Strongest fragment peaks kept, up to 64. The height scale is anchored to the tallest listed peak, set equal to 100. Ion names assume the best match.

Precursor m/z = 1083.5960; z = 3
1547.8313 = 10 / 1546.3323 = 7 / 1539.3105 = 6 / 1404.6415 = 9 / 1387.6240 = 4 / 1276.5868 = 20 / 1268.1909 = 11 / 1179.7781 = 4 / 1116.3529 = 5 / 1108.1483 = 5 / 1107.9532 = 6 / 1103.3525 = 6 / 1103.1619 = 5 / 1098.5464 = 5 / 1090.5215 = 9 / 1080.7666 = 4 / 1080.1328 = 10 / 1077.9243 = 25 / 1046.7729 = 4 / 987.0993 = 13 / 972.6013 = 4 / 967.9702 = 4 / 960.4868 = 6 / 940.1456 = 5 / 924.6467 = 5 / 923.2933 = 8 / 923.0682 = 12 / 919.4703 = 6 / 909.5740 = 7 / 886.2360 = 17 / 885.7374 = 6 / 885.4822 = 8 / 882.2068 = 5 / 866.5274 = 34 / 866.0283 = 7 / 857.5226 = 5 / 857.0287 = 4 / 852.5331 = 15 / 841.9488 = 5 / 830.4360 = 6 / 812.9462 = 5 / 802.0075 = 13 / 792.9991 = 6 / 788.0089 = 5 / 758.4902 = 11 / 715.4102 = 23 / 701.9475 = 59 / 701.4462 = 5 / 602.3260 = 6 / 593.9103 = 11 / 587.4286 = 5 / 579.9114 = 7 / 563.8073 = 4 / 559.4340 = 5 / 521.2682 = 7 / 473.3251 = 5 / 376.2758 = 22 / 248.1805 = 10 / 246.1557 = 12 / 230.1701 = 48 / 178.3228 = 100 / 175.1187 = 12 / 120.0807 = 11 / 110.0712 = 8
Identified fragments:
ion	m/z
y_1 +R	175.12
y_2 +A	246.16
y_5 +VQE	602.33
y_6 +I	715.41
y_7 +D	830.44
y_9 +ME	1090.52
y_11 +GE	1276.59
y_12 +Q	1404.64
b_1 +(tmt)-K(tmt)	587.43
b_4^2+ +K(tmt)LE	593.91
b_6^2+ +TD	701.95
b_7^2+ +I	758.49
b_8^2+ +S	802.01
b_9^2+ +Q(deam)	866.53
b_10^2+ +I	923.07
b_11^2+ +Q	987.10
b_13^2+ +GE	1080.13
y_12-17	1387.62
b_8-18^2+	793.00
b_9-18^2+	857.52
a_1	559.43
prec-17^3+	1077.92
whole tag	230.17
Matches: {"(tmt)-K(tmt)K(tmt)LETDISQ(deam)IQGEMEDIVQEAR": "high"}
Mods: a TMT 6/10/11-plex tag on the N-terminus, a TMT 6/10/11-plex tag on K1, a TMT 6/10/11-plex tag on K2 and deamidation on Q9 | Formula: C131[13C]12H241N32[15N]3O47S | Calculated monoisotopic mass: 3247.7578 Da | Explained intensity: 48% | Bonds covered: 14 of 21 | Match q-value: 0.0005 | Observed mass: 3247.766 Da | Stretches of unproven order: K2-E4, T5-D6, G12-E13, M14-E15, V18-E20

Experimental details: Derived from Mus musculus. Experimental condition: strain: C57BL/6J; material: quadriceps muscle; extract: TiO2 phosphopeptide enrichment (acetyl-lysine flow-through); sex: male; mixed groups: young, aged, aged + Corylin, pooled reference. The enzyme used for digestion was trypsin. What were the spectra measured on? Orbitrap Fusion Lumos.